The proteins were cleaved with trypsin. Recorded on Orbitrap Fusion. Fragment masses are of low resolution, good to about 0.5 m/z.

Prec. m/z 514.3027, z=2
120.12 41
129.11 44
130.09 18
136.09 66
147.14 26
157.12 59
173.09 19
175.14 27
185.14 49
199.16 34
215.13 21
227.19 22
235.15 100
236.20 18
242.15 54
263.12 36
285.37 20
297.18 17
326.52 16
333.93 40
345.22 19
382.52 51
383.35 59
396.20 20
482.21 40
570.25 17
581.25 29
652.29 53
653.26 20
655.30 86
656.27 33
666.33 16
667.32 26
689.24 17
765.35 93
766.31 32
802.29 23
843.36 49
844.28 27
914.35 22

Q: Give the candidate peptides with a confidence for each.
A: LAGMPQGIIK, high, 99%

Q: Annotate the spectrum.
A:
129.11: y1-H2O
147.14: y1
157.12: a2
185.14: b2
242.15: b3
345.22: a4
570.25: a6
581.25: b6-NH3
655.30: b7 or y6
843.36: y8
844.28: y8 M+1
914.35: y9